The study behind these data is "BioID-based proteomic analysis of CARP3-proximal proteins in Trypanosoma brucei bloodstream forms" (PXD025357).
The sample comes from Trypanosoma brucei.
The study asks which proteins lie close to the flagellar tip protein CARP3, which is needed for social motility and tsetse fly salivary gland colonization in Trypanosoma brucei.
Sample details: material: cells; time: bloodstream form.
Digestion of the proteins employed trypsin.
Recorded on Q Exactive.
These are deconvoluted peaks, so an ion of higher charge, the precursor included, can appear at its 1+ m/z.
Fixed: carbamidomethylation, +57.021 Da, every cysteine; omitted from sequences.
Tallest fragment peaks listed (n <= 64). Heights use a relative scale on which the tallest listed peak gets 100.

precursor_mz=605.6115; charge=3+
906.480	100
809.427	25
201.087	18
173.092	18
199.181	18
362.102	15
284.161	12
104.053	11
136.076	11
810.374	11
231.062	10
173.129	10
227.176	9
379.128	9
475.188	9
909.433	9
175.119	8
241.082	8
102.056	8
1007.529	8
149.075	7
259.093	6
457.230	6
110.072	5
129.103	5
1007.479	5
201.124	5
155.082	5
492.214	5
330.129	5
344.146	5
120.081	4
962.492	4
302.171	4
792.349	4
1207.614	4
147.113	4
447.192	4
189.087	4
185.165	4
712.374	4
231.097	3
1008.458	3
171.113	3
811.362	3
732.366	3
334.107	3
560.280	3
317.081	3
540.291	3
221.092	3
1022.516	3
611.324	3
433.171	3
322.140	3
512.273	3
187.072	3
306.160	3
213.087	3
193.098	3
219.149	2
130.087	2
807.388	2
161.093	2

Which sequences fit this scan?
AEEEEGYTPPTAHLDR, 0.99

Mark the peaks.
| m/z | ion |
|---|---|
| 102.056 | imm(E) |
| 110.072 | imm(H) |
| 136.076 | imm(Y) |
| 173.092 | a2 |
| 175.119 | y1 |
| 187.072 | internal EG |
| 193.098 | internal GY-28 |
| 201.087 | b2 |
| 221.092 | internal GY |
| 231.097 | internal EE-28 |
| 241.082 | internal EE-18 |
| 259.093 | internal EE |
| 322.140 | internal GYT |
| 330.129 | b3 |
| 540.291 | y4 |
| 611.324 | y5 |
| 712.374 | y6 |
| 809.427 | y7 |
| 906.480 | y8 |
| 1007.529 | y9 |

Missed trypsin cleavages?
It has none.

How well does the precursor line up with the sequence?
Error +0.4 ppm vs. calculated m/z 605.6112.

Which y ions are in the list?
y1, y4, y5, y6, y7, y8 and y9.

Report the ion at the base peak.
Peak m/z 906.480 -> y8: the last 8 residues (PPTAHLDR), charge 1+.